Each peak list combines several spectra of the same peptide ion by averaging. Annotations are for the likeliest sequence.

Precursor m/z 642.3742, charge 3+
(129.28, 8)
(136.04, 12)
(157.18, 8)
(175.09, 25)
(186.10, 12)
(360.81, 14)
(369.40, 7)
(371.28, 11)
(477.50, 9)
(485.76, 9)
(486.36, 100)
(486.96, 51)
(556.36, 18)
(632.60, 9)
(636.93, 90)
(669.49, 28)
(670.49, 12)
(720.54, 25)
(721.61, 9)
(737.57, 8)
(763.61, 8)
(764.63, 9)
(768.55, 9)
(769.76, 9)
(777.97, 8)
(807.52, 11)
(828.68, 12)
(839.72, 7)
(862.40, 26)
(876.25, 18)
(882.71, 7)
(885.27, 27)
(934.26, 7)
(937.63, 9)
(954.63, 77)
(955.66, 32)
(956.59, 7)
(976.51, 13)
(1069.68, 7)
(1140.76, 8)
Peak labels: y1 = 175.09; y3 = 371.28; y3++ = 186.10; y6 = 737.57; y6++ = 369.40; y8++ = 486.36; y14++ = 764.63; y16++ = 828.68; y17++ = 885.27; b2++ = 136.04; b6 = 556.36; b7 = 669.49; b8 = 768.55; b9 = 839.72; b10 = 954.63; b15++ = 777.97; y1-H2O = 157.18; y6-NH3 = 720.54; y7-NH3 = 807.52; y9-NH3 = 1069.68; a1 = 129.28; b17++ or y17-H2O++ = 876.25; b7 M+1 = 670.49; y6-NH3 M+1 = 721.61; b10 M+1 = 955.66
Best candidate: RLGASALVADFSPLRPVR - 99%
Share of listed intensity explained: 64%; Backbone bonds with an ion: 11 of 17; Order taken from the database: G3-A4, S5-A6, F11-S12, P13-R15, P16-V17

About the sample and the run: In terms of species, the sample is from Zea mays. Fragmentation = HCD. The fragment scans are low resolution (about ±0.5 m/z).